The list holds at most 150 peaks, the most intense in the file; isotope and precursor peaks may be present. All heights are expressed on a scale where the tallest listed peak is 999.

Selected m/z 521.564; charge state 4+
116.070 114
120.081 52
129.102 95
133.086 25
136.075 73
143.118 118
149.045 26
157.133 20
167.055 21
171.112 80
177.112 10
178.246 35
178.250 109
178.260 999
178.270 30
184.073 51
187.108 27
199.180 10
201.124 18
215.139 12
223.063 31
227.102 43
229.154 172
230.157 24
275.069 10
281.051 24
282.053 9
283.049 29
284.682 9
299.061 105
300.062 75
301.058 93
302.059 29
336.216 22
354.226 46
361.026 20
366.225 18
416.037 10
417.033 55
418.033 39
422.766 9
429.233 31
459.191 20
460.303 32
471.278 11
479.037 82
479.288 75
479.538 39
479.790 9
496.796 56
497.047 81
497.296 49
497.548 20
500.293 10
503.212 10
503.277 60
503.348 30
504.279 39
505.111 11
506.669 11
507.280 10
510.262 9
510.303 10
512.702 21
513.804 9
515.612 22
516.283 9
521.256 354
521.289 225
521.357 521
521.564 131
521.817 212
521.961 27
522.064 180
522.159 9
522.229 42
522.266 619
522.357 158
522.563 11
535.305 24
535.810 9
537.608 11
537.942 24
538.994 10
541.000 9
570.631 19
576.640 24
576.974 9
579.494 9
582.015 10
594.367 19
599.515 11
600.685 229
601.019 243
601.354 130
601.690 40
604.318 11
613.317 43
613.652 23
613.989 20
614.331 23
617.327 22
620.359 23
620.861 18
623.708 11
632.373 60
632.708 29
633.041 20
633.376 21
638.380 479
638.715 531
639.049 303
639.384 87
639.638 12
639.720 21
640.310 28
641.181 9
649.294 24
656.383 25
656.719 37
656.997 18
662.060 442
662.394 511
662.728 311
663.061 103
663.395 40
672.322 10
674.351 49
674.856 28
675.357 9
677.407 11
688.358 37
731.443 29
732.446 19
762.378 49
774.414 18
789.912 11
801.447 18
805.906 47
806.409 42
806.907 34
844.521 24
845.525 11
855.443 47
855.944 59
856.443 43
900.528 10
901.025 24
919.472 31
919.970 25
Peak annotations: 632.37 y5 | 731.44 y6 +V | 366.23 y6^2 | 844.52 y7 +L | 422.77 y7^2 | 538.99 y14^3 | 900.53 y16^2 +GQ | 600.69 y16^3 | 638.38 y17^3 +I | 479.04 y17^4 | 662.06 y18^3 +A | 496.80 y18^4 | 171.11 b2 +VA | 471.28 b9^2 | 620.36 b12^2 +VAQ | 513.80 y9-17^2 | 143.12 a2 | 521.56 p^4 | 500.29 int(QKRS) | 479.29 y17^4 13C | 479.54 y17^4 13C2 | 479.79 y17^4 13C3 | 497.05 y18^4 13C | 497.30 y18^4 13C2 | 497.55 y18^4 13C3 | 521.82 p^4 13C | 522.06 p^4 13C2 | 601.02 y16^3 13C | 601.35 y16^3 13C2 | 601.69 y16^3 13C3 | 620.86 b12^2 13C | 633.38 y5 13C | 638.72 y17^3 13C | 639.05 y17^3 13C2 | 639.38 y17^3 13C3 | 662.39 y18^3 13C | 662.73 y18^3 13C2 | 663.06 y18^3 13C3 | 732.45 y6 13C | 845.53 y7 13C
Peptide call: VAIGQKRSTVAQLVKRLTD
Conf.: very likely
Next best: none
Mods: none
Molecular formula: C90H163N29O27
Monoisotopic mass: 2082.2273 Da
Matched intensity: 44%
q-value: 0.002
Species: Homo sapiens
Precursor neutral mass: 2082.227 Da
Order taken from the database: G4-Q5, K6-T9, V10-Q12, K15-D19
Probable second peptide in the scan: RSEEFLIAGKLQDG (3+), giving 617.33 y6 | 649.29 b5 | 688.36 y7 | 762.38 b6 | 801.45 y8

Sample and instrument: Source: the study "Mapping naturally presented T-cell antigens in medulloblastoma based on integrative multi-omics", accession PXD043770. The sample is from Homo sapiens. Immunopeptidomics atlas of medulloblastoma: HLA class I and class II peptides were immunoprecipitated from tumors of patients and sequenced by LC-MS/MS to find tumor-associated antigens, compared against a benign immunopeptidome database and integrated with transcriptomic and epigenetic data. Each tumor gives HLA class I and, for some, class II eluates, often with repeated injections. Sample conditions: material: brain tumor tissue; clinical group: medulloblastoma; extract: HLA class II immunoprecipitation (Tü39 and L243). The peptides under study were measured in the absence of a protease digestion step. These are HCD spectra acquired on Orbitrap Fusion Lumos.